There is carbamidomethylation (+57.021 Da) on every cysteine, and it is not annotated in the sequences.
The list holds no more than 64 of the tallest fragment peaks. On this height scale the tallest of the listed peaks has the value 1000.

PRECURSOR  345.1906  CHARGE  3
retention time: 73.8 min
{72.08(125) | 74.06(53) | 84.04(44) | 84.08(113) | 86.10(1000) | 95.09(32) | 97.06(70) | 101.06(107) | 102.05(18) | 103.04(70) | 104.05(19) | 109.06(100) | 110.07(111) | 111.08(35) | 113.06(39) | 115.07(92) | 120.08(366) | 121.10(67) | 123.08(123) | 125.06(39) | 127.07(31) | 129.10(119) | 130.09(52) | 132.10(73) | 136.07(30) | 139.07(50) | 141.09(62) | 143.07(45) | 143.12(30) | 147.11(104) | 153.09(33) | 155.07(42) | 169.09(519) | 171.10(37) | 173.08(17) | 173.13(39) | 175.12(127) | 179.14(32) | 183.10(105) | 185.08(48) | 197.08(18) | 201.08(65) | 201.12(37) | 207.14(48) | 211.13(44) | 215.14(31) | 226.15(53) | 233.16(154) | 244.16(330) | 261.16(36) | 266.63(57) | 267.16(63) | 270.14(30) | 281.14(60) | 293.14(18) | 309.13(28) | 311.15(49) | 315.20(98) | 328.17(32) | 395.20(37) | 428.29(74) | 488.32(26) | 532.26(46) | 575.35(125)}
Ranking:
1) KPLYHYGR: 85%
Chemical formula: C49H72N14O11
Calculated monoisotopic mass: 1032.5505 Da
Explained intensity: 27%
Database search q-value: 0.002
Protein: Misshapen-like kinase 1 (Mink1, Q9JM52)
Position in protein: 504-511
Residues whose order the peaks leave open: K1-P2, L3-Y4, Y6-G7
Fragment annotation:
imm. L/I 86.10
y1+ 175.12
imm. K-NH3 84.08
imm. H 110.07
y4++ 266.63
b2+ 226.15
y4+ 532.26
y3+ 395.20
imm. Y 136.07

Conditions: The sample was sourced from Mus musculus. Sample details: treatment: proximity labeling with Lamp1 bait. The proteins had been digested by trypsin. Fragmentation by HCD; spectra measured on Q Exactive.